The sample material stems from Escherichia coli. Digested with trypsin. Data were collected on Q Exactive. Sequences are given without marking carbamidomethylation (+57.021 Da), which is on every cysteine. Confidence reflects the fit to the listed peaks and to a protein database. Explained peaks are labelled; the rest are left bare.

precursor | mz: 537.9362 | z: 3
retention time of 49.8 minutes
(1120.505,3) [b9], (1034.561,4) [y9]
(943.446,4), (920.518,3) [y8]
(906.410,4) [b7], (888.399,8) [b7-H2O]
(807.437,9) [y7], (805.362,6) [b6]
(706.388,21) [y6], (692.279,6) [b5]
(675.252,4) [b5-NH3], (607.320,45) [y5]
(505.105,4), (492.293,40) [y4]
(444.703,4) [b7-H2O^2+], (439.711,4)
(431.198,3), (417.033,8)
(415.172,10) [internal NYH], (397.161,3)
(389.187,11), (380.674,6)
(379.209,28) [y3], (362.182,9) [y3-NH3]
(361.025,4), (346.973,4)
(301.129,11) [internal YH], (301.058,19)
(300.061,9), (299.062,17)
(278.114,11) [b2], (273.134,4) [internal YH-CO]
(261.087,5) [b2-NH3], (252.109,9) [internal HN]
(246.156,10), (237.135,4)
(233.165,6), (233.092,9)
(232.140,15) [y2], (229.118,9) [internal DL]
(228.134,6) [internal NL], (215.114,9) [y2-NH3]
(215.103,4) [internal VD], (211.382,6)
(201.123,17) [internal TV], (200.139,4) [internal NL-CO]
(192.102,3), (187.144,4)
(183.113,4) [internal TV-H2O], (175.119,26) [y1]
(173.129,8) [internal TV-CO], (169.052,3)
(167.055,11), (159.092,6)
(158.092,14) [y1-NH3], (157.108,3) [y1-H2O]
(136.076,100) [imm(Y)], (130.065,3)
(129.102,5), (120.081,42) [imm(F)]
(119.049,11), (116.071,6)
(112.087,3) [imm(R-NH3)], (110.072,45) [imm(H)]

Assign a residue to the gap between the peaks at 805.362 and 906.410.
Observed 101.048, residue mass 101.048, matched to threonine (T).

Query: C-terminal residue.
R = arginine.

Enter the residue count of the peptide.
13 residues in total.

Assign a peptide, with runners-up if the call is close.
YNYHNLTVDLFGR (prob. 98%)

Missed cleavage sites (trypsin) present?
None were missed.

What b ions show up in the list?
b2, b5, b6, b7 and b9.

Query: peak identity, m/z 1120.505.
Peak at m/z 1120.505, assigned b9: the first 9 residues (YNYHNLTVD), charge 1+.

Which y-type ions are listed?
y1, y2, y3, y4, y5, y6, y7, y8 and y9.